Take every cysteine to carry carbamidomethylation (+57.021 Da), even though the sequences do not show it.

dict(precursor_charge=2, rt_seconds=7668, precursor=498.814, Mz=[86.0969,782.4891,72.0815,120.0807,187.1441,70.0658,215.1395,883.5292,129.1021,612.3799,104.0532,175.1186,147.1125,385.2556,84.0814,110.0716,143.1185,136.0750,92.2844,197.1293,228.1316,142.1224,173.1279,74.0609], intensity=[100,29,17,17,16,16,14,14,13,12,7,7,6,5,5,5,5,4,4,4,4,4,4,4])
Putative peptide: ITGLNLPIR
Certainty: near certain
Modifications: none
Chemical formula: C45H81N13O12
Calculated monoisotopic mass: 995.6128 Da
Matched intensity: 70%
Bonds covered: 4 of 8
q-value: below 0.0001
Ions assigned: {"immonium P": 70.0658, "immonium T": 74.0609, "immonium L/I": 86.0969, "y1": 175.1186, "a2": 187.1441, "b2-H2O": 197.1293, "b2": 215.1395, "y3": 385.2556, "b6": 612.3799, "y7": 782.4891, "y8": 883.5292}

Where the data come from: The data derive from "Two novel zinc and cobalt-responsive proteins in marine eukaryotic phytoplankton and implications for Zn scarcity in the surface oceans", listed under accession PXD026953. Digestion: trypsin. Instrument | Q Exactive.